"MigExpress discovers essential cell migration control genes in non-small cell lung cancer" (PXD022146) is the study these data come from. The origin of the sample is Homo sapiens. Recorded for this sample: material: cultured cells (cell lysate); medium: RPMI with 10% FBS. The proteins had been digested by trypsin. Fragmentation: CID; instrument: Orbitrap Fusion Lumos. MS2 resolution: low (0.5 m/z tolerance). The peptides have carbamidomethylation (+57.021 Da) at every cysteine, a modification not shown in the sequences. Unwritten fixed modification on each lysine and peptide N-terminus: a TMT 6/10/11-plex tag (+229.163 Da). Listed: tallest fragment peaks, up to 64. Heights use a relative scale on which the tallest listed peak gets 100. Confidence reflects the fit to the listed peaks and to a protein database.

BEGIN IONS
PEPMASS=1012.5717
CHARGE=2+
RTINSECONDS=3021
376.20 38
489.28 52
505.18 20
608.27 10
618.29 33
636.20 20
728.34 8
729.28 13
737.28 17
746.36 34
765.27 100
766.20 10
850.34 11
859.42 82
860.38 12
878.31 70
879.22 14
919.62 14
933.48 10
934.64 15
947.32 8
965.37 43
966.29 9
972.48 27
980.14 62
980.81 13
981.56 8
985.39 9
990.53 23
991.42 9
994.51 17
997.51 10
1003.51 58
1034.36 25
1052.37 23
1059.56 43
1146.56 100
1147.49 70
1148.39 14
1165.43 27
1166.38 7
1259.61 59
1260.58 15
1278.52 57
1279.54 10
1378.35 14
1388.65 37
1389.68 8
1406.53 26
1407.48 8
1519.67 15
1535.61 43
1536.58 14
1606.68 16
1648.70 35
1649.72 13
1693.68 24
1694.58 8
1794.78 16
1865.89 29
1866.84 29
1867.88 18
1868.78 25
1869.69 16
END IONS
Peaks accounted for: {"y1": 376.20, "y2": 489.28, "b3": 505.18, "a4": 608.27, "y3": 618.29, "b4": 636.20, "y4-H2O": 728.34, "y4-NH3": 729.28, "a5": 737.28, "y4": 746.36, "b5": 765.27, "b5 M+1": 766.20, "a6": 850.34, "y5": 859.42, "b6": 878.31, "b6 M+1": 879.22, "b7-H2O": 947.32, "b7": 965.37, "b7 M+1": 966.29, "y6": 972.48, "precursor-H2O(2+)": 1003.51, "b8-H2O": 1034.36, "b8": 1052.37, "y7": 1059.56, "y8": 1146.56, "y8 M+1": 1147.49, "b9": 1165.43, "b9 M+1": 1166.38, "y9": 1259.61, "b10": 1278.52, "b10 M+1": 1279.54, "y10": 1388.65, "b11": 1406.53, "b11 M+1": 1407.48, "y11": 1519.67, "b12": 1535.61, "b12 M+1": 1536.58, "y12": 1606.68, "b13": 1648.70, "b13 M+1": 1649.72, "y13": 1693.68, "y13 M+1": 1694.58}
Hits:
1. TSSMEISSILQELK [99%]
Mods: only the fixed ones | Formula: C82[13C]8H156N18[15N]2O29S | Calculated monoisotopic mass: 2023.1277 Da | Precursor mass error: +0.6 ppm | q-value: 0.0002 | Order taken from the database: none